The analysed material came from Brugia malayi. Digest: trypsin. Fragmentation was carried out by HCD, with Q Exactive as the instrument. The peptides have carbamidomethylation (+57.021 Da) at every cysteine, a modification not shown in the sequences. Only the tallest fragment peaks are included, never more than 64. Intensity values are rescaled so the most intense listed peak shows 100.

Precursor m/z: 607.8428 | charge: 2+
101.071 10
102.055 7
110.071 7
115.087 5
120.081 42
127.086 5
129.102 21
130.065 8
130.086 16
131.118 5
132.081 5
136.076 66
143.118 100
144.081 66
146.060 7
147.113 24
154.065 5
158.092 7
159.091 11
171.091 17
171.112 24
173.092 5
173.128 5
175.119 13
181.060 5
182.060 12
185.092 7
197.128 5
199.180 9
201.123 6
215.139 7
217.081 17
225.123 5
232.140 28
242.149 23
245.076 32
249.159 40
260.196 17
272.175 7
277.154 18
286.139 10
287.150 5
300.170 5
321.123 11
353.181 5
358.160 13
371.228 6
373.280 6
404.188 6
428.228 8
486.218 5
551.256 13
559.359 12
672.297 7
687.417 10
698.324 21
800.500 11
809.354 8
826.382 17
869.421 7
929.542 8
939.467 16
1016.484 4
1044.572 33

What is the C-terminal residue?
It is lysine (K).

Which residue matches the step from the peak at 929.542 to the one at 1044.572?
The difference is 115.030, which corresponds to aspartate (D), residue mass 115.027.

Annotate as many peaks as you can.
101.071,Imm-Q
102.055,Imm-E
129.102,y1-H2O
130.086,y1-NH3
143.118,a2
147.113,y1
159.091,Imm-W
171.112,b2
260.196,y2
286.139,b3
358.160,DEL internal
373.280,y3
428.228,LQW internal
486.218,DELQ internal
559.359,y4
687.417,y5
800.500,y6
929.542,y7
1044.572,y8

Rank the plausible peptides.
AVDELQWLLK
P(correct): 0.99

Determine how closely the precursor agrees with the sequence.
Compared with the calculated m/z (607.8426), the error amounts to +0.3 ppm.